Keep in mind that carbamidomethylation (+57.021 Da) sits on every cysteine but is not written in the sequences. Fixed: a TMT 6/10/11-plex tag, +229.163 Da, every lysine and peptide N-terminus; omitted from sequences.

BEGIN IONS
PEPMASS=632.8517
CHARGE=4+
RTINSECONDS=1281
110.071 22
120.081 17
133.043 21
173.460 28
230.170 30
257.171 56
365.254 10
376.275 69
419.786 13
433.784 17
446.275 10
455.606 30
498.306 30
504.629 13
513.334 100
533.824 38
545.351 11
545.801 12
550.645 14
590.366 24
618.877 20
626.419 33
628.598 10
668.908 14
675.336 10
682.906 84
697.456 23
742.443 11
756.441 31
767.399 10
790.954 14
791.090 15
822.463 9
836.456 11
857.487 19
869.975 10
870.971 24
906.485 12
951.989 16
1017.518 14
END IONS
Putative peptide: KAAHEALGQFCCALHK - firm
Modified residues: only the fixed ones
Calculated monoisotopic mass: 2527.3760 Da
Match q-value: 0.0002
Protein match: Importin-4 (IPO4, Q8TEX9)
Location: 715-730
Organism: Homo sapiens
What each peak is: y2 = 513.334; b9 2+ = 682.906; y1 = 376.275; y2 2+ = 257.171; b6 2+ = 533.824; y3 = 626.419; b10 2+ = 756.441; tag ion = 230.170; b5 2+ = 498.306; b9 3+ = 455.606; b7 2+ = 590.366; y4 = 697.456; immonium H = 110.071; immonium C(cam) = 133.043; b8 2+ = 618.877; y5 = 857.487; immonium F = 120.081; b4 2+ = 433.784; b13 2+ = 951.989; y6 = 1017.518; b10 3+ = 504.629; b11 2+ = 836.456; y9 2+ = 675.336; parent-NH3 4+ = 628.598; b3 2+ = 365.254; y11 2+ = 767.399

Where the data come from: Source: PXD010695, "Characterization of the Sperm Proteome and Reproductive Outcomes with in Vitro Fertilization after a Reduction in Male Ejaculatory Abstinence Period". Taxon: Homo sapiens. Sample conditions: material: sperm from semen; clinical group: normal. The sample was digested using trypsin. Acquired on Orbitrap Fusion with HCD.